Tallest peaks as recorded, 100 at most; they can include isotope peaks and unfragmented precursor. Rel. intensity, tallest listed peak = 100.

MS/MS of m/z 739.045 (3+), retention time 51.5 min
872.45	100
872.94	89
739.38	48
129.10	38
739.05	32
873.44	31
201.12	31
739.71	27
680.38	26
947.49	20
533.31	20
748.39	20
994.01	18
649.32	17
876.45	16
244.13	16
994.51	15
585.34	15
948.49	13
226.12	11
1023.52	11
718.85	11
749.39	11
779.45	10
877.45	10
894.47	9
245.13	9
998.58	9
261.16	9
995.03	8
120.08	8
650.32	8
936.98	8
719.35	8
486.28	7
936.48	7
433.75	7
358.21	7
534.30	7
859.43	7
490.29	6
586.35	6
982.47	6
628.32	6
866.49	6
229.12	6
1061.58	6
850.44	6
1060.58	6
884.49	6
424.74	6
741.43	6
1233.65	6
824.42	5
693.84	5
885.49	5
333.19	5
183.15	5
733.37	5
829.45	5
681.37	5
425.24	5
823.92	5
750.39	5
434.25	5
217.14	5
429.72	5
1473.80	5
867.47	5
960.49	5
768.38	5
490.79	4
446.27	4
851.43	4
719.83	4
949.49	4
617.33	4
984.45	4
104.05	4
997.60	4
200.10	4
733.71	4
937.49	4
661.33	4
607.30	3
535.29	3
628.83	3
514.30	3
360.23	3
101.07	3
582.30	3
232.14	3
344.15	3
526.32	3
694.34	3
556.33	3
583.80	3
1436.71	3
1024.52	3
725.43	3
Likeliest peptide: unknown
Observed mass: 2214.113 Da

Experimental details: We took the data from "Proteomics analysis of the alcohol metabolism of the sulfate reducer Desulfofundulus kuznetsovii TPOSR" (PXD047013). Biological source: Desulfofundulus sp. TPOSR. Recorded for this sample: strain: TPOSR (DSM 110707); genome: GCF_011393055.1; material: cells; treatment: lactate (20 mM) as electron donor; time: mid-exponential phase. Digestion enzyme: trypsin. For these measurements the instrument was Orbitrap Exploris 480 and fragmentation was done by HCD.